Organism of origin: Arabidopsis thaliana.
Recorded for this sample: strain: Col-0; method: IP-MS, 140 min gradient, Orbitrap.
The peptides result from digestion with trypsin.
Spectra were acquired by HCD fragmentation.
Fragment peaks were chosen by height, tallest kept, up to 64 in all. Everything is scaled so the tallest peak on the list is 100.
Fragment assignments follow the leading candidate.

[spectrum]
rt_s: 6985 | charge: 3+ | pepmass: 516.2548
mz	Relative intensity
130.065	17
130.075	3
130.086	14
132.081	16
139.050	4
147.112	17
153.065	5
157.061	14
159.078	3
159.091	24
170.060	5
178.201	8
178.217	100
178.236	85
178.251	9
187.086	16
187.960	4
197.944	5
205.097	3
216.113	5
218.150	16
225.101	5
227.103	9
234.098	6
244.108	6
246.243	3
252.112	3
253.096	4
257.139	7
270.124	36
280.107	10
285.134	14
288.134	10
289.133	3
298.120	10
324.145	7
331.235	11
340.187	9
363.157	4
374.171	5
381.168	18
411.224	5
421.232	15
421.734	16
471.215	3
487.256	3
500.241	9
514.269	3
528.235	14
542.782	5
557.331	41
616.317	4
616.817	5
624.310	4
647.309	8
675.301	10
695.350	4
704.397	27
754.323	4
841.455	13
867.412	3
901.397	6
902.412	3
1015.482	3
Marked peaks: y1 147.112; y2 218.150; y3 331.235; y5 557.331; y6 704.397; y7 841.455; y7^2 421.232; y8^2 514.269; y9^2 542.782; y10^2 616.317; y1-NH3 130.086; b2-H2O 298.120; a2 288.134; internal PEL 340.187; internal FPE 374.171; internal GWH 381.168; internal PELA 411.224; internal WHF 471.215; internal FPEL 487.256; internal FGWH 528.235; W immonium 159.091; y7^2 13C 421.734; y10^2 13C 616.817
Suggested sequence: EWFGWHFPELAK - very high, 99%
Chemical formula: C78H99N17O17
Theoretical neutral mass: 1545.7405 Da
Mass error: +1.3 ppm
Cleavages seen: 9 of 11
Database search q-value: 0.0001